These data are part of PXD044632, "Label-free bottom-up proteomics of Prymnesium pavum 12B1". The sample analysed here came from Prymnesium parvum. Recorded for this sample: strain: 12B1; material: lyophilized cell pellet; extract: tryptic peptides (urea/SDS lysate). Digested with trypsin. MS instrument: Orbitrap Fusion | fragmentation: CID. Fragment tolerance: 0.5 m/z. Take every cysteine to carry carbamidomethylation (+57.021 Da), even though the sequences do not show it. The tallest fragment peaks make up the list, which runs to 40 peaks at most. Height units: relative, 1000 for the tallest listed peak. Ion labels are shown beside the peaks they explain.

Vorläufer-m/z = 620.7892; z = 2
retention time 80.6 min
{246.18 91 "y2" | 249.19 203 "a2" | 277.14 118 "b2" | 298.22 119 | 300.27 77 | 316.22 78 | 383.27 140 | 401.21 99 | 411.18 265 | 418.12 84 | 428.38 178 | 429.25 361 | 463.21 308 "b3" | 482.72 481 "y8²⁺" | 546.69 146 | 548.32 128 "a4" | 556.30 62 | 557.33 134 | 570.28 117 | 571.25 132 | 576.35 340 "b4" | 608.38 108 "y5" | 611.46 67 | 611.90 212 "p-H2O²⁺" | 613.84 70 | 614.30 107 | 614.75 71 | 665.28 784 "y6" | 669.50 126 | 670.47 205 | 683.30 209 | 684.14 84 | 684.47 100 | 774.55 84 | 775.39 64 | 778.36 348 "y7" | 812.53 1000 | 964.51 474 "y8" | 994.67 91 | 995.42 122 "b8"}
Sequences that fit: {"YLWIGCSDAR": 0.99}
Modified residues: only the fixed ones
Molecular formula: C55H81N15O16S
Precursor mass error: -5.5 ppm
Explained intensity: 47%
Bonds covered: 5 of 9
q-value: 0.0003
Measured neutral mass: 1239.564 Da
Residues whose order the peaks leave open: Y1-L2, C6-D8, A9-R10